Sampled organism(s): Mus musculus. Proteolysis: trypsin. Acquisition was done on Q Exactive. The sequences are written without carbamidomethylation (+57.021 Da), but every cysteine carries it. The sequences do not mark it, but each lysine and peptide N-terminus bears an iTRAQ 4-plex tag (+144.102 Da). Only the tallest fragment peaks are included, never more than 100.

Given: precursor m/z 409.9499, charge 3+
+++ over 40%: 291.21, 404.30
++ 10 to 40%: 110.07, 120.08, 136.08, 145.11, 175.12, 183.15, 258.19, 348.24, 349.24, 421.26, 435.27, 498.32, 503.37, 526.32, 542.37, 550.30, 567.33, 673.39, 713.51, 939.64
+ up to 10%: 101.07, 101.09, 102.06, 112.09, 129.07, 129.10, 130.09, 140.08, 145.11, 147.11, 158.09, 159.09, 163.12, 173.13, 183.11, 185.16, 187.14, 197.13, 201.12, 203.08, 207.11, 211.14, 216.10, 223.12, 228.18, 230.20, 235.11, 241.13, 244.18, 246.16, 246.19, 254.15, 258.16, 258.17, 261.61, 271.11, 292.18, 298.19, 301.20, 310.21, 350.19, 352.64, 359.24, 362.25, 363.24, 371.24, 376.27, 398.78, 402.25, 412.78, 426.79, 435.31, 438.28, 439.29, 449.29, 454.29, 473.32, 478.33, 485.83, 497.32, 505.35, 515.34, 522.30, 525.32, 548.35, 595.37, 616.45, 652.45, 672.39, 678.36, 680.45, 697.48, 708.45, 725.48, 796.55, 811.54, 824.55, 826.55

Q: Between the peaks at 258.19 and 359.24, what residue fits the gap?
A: Difference 101.05, in line with threonine (T) (residue mass 101.05).

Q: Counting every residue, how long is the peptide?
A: Its length is 8 residues.

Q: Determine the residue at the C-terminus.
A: It is lysine (K).

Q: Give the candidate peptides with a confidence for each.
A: LTRPLVLK
Conf.: 99%

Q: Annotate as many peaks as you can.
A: 112.09 -> R-17 immonium, 145.11 -> tag ion, 230.20 -> a1, 258.17 -> b3(2+), 258.19 -> b1, 291.21 -> y1, 298.19 -> b4-17(2+), 310.21 -> int. PLV, 359.24 -> b2, 363.24 -> b5(2+), 404.30 -> y2, 412.78 -> b6(2+), 426.79 -> y6-17(2+), 435.31 -> y6(2+), 485.83 -> y7(2+), 498.32 -> b3-17, 503.37 -> y3, 515.34 -> b3, 595.37 -> b4-17, 616.45 -> y4, 697.48 -> a5, 708.45 -> b5-17, 713.51 -> y5, 725.48 -> b5, 796.55 -> a6, 824.55 -> b6

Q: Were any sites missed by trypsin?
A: There are none.

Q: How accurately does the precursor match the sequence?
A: The calculated m/z is 409.9512, so the error is -3.2 ppm.